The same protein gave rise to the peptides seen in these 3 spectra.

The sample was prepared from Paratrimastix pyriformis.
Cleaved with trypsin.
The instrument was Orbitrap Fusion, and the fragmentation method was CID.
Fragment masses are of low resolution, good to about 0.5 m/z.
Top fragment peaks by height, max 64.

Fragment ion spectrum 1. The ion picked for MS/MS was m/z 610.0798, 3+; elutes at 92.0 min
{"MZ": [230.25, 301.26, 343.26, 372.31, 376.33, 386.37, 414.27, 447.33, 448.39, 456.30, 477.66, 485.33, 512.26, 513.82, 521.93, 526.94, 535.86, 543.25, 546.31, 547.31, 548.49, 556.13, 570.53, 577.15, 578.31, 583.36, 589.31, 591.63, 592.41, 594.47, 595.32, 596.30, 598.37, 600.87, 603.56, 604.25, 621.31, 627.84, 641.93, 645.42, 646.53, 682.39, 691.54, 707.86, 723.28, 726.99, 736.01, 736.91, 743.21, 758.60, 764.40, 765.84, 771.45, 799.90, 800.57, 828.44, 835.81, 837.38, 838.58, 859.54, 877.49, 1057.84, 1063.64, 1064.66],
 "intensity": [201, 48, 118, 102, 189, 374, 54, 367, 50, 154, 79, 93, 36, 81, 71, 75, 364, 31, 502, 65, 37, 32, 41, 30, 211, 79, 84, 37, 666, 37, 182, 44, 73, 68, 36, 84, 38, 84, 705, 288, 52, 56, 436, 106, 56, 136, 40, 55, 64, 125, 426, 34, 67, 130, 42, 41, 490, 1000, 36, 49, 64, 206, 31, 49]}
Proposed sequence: [TMT6plex]-ALK[TMT6plex]PTTLVVAK[TMT6plex]
ID confidence: 99%
Peak identities:
* 301.26 = b1
* 376.33 = y1
* 386.37 = a2
* 414.27 = b2
* 447.33 = y2
* 448.39 = y2 13C
* 485.33 = b5++
* 535.86 = b6++
* 546.31 = y3
* 547.31 = y3 13C
* 592.41 = b7++
* 604.25 = precursor-H2O+++
* 641.93 = b8++
* 645.42 = y4
* 646.53 = y4 13C
* 691.54 = b9++
* 707.86 = y9++
* 726.99 = b10++
* 758.60 = y5
* 764.40 = y10++
* 859.54 = y6
* 1057.84 = y8

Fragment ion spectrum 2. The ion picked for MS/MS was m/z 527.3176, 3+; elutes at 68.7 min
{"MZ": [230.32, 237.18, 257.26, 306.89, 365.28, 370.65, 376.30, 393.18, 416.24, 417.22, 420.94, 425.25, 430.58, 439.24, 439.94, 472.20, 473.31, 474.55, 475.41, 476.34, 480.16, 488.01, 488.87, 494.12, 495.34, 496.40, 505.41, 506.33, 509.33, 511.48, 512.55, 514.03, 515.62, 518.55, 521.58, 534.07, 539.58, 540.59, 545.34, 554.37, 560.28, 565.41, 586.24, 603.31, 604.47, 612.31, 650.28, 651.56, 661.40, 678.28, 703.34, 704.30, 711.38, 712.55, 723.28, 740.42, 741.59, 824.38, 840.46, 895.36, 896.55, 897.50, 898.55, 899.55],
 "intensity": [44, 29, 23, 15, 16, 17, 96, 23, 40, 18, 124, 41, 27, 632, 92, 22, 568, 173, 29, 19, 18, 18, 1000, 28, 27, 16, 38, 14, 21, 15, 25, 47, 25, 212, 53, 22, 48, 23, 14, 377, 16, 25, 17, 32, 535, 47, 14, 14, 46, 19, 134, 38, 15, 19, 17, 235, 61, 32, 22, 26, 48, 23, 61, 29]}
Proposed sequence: [TMT6plex]-SVPVQHVMPK[TMT6plex]
ID confidence: 99%
Peak identities:
* 237.18 = y2++
* 376.30 = y1
* 416.24 = b2
* 420.94 = y5++
* 439.24 = b6++
* 473.31 = y2
* 488.87 = b7++
* 554.37 = b8++
* 604.47 = y3
* 612.31 = b4
* 703.34 = y4
* 704.30 = y4 13C
* 740.42 = b5
* 741.59 = b5 13C
* 840.46 = y5

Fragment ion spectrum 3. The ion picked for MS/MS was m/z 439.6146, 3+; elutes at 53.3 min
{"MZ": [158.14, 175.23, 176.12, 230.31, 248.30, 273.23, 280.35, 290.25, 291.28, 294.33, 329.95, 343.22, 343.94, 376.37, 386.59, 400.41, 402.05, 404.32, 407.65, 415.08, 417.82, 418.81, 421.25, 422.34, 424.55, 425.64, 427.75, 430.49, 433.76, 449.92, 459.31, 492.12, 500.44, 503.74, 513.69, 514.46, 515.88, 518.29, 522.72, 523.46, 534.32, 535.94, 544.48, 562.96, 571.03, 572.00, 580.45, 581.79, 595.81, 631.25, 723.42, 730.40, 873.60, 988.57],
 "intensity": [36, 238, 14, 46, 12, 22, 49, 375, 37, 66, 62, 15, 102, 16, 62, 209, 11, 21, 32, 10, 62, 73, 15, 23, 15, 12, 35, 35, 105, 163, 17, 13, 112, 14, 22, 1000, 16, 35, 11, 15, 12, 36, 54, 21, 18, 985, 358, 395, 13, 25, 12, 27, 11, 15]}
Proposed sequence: [TMT6plex]-K[TMT6plex]VIVEDR
ID confidence: 99%
Peak identities:
* 158.14 = y1-NH3
* 175.23 = y1
* 273.23 = y2-NH3
* 290.25 = y2
* 294.33 = b1++
* 343.94 = b2++
* 400.41 = b3++
* 433.76 = precursor-H2O+++
* 449.92 = b4++
* 500.44 = y4-H2O
* 514.46 = b5++
* 518.29 = y4
* 562.96 = b6-H2O++
* 572.00 = b6++
* 631.25 = y5
* 730.40 = y6

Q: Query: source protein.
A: RNA-binding protein 34 (PAPYR_7736, A0ABQ8UFL6).

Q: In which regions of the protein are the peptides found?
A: SVPVQHVMPK (86-95), KVIVEDR (102-108), ALKPTTLVVAK (278-288).

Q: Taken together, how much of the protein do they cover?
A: The coverage comes to 28 of 463 residues, or 6%.